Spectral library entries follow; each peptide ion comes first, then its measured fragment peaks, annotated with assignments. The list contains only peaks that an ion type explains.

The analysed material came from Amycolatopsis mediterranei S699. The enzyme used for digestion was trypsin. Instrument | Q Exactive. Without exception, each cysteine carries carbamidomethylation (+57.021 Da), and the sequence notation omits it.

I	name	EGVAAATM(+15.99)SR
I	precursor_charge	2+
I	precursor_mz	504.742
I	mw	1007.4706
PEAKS
72.081 : 10000 [immonium V]
74.061 : 481 [immonium T]
84.045 : 1442 [immonium E-H2O]
102.055 : 905 [a1]
115.087 : 688 [internal AA-CO]
129.102 : 2800 [internal GV-CO]
143.082 : 1394 [internal AA]
157.096 : 568 [internal GV]
159.076 : 883 [a2]
169.060 : 2581 [b2-H2O]
171.112 : 749 [internal VA]
175.119 : 826 [y1]
187.071 : 6934 [b2]
258.146 : 587 [a3]
268.128 : 3721 [b3-H2O]
286.139 : 2281 [b3]
339.164 : 4622 [b4-H2O]
409.185 : 554 [y3]
410.202 : 1858 [b5-H2O]
446.235 : 1392 [y4-CH4SO]
510.233 : 4204 [y4]
517.269 : 4236 [y5-CH4SO]
581.268 : 7715 [y5]
588.309 : 5859 [y6-CH4SO]
652.306 : 8281 [y6]
659.344 : 7427 [y7-CH4SO]
723.343 : 8330 [y7]
Estimated probability: 0.99